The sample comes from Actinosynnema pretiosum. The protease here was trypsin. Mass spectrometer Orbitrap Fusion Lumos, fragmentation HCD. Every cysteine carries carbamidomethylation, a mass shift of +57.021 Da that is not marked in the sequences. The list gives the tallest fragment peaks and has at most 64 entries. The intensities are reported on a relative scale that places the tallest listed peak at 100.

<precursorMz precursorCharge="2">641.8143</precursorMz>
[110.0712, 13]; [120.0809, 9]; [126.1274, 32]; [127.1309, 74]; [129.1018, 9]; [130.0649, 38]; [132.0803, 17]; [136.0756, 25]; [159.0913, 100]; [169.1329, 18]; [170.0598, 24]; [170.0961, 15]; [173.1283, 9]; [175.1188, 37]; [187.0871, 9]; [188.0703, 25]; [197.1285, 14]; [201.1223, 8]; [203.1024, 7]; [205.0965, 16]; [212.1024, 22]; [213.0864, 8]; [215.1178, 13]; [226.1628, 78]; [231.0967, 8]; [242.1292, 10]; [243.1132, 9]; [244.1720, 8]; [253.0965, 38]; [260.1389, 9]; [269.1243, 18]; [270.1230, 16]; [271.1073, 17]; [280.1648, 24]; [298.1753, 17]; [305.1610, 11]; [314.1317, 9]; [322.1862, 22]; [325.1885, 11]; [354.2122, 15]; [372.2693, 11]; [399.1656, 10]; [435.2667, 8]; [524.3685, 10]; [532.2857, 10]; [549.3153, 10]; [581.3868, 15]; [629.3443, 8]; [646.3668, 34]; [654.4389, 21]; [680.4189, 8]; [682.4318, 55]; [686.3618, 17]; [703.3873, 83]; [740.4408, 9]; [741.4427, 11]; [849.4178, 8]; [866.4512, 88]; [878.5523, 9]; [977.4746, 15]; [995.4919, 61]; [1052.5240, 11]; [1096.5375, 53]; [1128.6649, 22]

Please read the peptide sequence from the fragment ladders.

For precursor m/z 641.8143 and charge 2+: neutral mass 1281.614 Da.

y ladder from the C-terminus, baseline water + proton = 19.018:
y1 175.1188: +156.1010 = R
y2 322.1862: +147.0674 = F
y3 435.2667: +113.0805 = L/I
y4 549.3153: +114.0486 = N
y5 646.3668: +97.0515 = P
y6 703.3873: +57.0205 = G
y7 866.4512: +163.0639 = Y
y8 995.4919: +129.0407 = E
y9 1096.5375: +101.0456 = T
Intact peptide (MH+) less the final y ion: 186.08 = W

This spectrum was matched to WTEYGPNIFR, which has a computed mass of 1281.614 Da. These steps cannot tell L from I.

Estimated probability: 99%
Peak annotations: imm F = 120.0809 | imm Y = 136.0756 | imm W = 159.0913 | y1 = 175.1188 | TE-CO internal = 203.1024 | PN internal = 212.1024 | TE-H2O internal = 213.0864 | TE internal = 231.0967 | a2 = 260.1389 | GPN internal = 269.1243 | b2-H2O = 270.1230 | y2-NH3 = 305.1610 | y2 = 322.1862 | PNI internal = 325.1885 | b3-H2O = 399.1656 | y3 = 435.2667 | y4-NH3 = 532.2857 | y4 = 549.3153 | y5-NH3 = 629.3443 | y5 = 646.3668 | y6-NH3 = 686.3618 | y6 = 703.3873 | y7-NH3 = 849.4178 | y7 = 866.4512 | y8-H2O = 977.4746 | y8 = 995.4919 | y9 = 1096.5375